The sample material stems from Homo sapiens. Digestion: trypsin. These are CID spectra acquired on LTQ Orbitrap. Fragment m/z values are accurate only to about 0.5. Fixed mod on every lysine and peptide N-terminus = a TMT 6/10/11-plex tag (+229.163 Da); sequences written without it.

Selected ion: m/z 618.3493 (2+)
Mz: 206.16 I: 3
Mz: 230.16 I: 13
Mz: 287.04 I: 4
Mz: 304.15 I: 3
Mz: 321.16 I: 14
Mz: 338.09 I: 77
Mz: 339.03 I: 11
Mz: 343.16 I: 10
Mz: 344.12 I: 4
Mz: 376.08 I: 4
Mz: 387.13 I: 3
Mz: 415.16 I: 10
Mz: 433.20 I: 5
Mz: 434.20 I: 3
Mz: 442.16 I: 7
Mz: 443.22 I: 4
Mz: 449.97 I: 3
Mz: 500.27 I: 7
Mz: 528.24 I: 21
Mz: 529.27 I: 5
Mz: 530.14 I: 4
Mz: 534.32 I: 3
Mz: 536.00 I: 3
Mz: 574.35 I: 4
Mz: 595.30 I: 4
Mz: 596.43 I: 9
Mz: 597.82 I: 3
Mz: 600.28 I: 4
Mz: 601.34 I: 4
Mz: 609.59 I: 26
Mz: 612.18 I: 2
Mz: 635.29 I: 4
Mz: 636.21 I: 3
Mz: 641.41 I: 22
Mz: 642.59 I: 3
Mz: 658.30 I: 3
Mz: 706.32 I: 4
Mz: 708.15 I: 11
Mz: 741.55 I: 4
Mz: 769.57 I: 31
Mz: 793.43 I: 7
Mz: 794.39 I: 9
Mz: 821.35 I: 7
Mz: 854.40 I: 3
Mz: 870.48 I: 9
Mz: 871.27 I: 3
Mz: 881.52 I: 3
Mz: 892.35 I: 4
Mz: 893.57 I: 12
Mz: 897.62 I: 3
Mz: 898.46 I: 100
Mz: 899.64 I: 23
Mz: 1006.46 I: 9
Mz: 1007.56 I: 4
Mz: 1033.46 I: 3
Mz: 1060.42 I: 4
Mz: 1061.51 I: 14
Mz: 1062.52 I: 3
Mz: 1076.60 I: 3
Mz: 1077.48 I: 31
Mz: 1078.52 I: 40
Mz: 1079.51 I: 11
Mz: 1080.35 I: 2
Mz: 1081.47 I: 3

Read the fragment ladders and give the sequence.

The precursor at m/z 618.3493, charge 2+, has a neutral mass of 1234.684 Da.

y fragments, read from the C-terminus, starting with one water and one proton (19.018):
y2 338.09: +319.07 = maybe R + Y; order not shown
y4 595.30: +257.21 = maybe A + W, or E + Q, or R + T; order not shown
y5 708.15: +112.85 = L/I
y6 821.35: +113.20 = L/I
Last y ion to MH+: 414.34 = maybe A + N, or G + Q, after taking off the terminal +229.16; order not shown

Reading the b ions from the N-terminus, with a proton (1.007) as the start:
b1 287.04: +286.03 = G with the terminal +229.16
b2 415.16: +128.12 = Q
b3 528.24: +113.08 = L/I
b4 641.41: +113.17 = L/I
b5 769.57: +128.16 = Q
b6 898.46: +128.89 = E
b7 1061.51: +163.05 = Y
Beyond the last b ion, up to the whole peptide (MH+, less water): 156.17 = R

The matched peptide is GQILQEYR, calculated mass 1234.687 Da. The steps do not tell L from I, so the letters chosen there are not shown by the ladders.

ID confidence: 99%
Assigned peaks: 287.04 [b_1] | 321.16 [y_2-NH3] | 338.09 [y_2] | 387.13 [a_2] | 415.16 [b_2] | 500.27 [a_3] | 528.24 [b_3] | 529.27 [b_3 M+1] | 595.30 [y_4] | 609.59 [prec-H2O^2] | 641.41 [b_4] | 642.59 [b_4 M+1] | 708.15 [y_5] | 769.57 [b_5] | 821.35 [y_6] | 870.48 [a_6] | 881.52 [b_6-NH3] | 898.46 [b_6] | 899.64 [b_6 M+1] | 1061.51 [b_7] | 1062.52 [b_7 M+1]